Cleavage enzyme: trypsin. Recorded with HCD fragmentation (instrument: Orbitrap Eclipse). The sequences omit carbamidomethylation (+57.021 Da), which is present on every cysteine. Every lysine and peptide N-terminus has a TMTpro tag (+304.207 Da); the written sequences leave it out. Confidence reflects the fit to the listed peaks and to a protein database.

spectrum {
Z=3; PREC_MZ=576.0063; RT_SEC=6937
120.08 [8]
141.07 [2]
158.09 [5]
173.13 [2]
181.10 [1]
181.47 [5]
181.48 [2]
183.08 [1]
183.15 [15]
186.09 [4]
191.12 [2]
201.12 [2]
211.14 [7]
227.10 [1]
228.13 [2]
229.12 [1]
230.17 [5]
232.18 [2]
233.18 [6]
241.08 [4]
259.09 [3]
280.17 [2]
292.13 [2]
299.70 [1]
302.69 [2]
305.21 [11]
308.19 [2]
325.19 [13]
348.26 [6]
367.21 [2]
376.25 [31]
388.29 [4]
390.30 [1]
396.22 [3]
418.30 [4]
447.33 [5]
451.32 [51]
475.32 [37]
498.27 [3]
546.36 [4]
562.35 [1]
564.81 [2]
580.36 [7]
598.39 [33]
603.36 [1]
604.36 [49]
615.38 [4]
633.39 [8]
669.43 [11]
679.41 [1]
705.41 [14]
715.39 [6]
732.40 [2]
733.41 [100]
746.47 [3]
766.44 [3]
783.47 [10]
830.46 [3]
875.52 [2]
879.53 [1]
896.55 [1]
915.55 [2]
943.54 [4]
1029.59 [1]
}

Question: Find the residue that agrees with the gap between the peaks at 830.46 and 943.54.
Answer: The separation is 113.08, consistent with leucine or isoleucine (L/I) at residue mass 113.08.

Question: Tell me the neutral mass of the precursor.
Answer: It comes to 1724.997 Da, via (m/z − 1.00728) × 3.

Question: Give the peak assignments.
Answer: 451.32 (y1); 598.39 (y2); 299.70 (y2^2); 669.43 (y3); 783.47 (y4); 896.55 (y5); 376.25 (b1); 475.32 (b2); 604.36 (b3); 733.41 (b4); 830.46 (b5); 943.54 (b6); 766.44 (y4-NH3); 879.53 (y5-NH3); 715.39 (b4-H2O); 348.26 (a1); 447.33 (a2); 705.41 (a4); 915.55 (a6); 158.09 (internal-NA-CO); 183.15 (internal-PL-CO); 186.09 (internal-NA); 201.12 (internal-VE-CO); 211.14 (internal-PL); 227.10 (internal-EP); 228.13 (internal-LN); 229.12 (internal-VE); 241.08 (internal-EE-H2O); 259.09 (internal-EE); 325.19 (internal-PLN); 396.22 (internal-PLNA); 120.08 (Imm-F); 305.21 (intact tag)

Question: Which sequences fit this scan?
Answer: AVEEPLNAFK - 99%

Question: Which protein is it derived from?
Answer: Leukocyte surface antigen CD47 (CD47, Q08722, Homo sapiens), residues 305 to 314 (other genes whose proteins hold it: 1).

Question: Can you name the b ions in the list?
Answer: b1, b2, b3, b4, b5 and b6.